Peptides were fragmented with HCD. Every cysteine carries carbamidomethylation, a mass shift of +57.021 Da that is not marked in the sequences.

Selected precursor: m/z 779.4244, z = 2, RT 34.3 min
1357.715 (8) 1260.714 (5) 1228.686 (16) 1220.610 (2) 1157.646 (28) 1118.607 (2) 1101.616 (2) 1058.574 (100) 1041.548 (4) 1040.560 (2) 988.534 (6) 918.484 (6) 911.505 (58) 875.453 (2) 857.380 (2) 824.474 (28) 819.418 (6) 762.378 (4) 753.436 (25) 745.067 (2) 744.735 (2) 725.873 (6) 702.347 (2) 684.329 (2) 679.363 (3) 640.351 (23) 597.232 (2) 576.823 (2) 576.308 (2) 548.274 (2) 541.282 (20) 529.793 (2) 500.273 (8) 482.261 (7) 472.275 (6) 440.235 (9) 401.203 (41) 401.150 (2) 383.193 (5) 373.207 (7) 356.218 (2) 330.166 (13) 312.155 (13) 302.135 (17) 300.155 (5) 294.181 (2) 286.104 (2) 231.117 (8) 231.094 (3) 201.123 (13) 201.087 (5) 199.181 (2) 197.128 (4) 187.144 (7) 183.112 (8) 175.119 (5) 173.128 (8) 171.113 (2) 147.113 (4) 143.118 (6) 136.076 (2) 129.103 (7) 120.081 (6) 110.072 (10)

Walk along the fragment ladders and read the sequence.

Precursor at m/z 779.4244 and 2+, hence neutral mass 1556.834 Da.

Here is the y series, read from the C-terminus and starting from water plus a proton (19.018):
y1 175.119: +156.101 = R
y(n) 440.235: +265.116 = possibly H + Q (order not shown)
y(n) 541.282: +101.047 = T
y(n) 640.351: +99.069 = V
y(n) 753.436: +113.085 = L/I
y(n) 824.474: +71.038 = A
y(n) 911.505: +87.031 = S
y(n) 1058.574: +147.069 = F
y(n) 1157.646: +99.072 = V
y(n) 1228.686: +71.040 = A
y(n) 1357.715: +129.029 = E
Whole peptide (MH+) minus the last y ion: 200.13 = possibly L/I + S, or T + V (order not shown)

b ions: N-terminus first, starting mass one proton (1.007):
b2 201.123: +200.116 = possibly L/I + S, or T + V (order not shown)
b3 330.166: +129.043 = E
b4 401.203: +71.037 = A
b5 500.273: +99.070 = V
b(n) 918.484: +418.211 = residues not identified by this step
b(n) 1118.607: +200.123 = possibly L/I + S, or T + V (order not shown)

So far the sequence reads <200.116>EAVFSALVT<265.116>R, with masses in place of the unread parts. Each L may be isoleucine.

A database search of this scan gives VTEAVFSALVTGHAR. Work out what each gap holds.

200.116: VT, 200.116 by calculation
265.116: GHA, 265.117 by calculation
The whole peptide comes to 1556.831 Da, against 1556.834 measured.

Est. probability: 0.99
Annotation: 110.072 = imm(H) | 120.081 = imm(F) | 143.118 = internal AV-CO | 171.113 = internal AV | 173.128 = a2 | 175.119 = y1 | 183.112 = b2-H2O | 201.087 = internal EA | 201.123 = b2 | 300.155 = internal EAV | 302.135 = internal TEA | 312.155 = b3-H2O | 330.166 = b3 | 373.207 = a4 | 383.193 = b4-H2O | 401.203 = b4 | 440.235 = y4 | 472.275 = a5 | 482.261 = b5-H2O | 500.273 = b5 | 529.793 = y10^2 | 541.282 = y5 | 640.351 = y6 | 679.363 = y13^2 | 753.436 = y7 | 824.474 = y8 | 911.505 = y9 | 918.484 = b9 | 1040.560 = y10-H2O | 1041.548 = y10-NH3 | 1058.574 = y10 | 1118.607 = b11 | 1157.646 = y11 | 1228.686 = y12 | 1357.715 = y13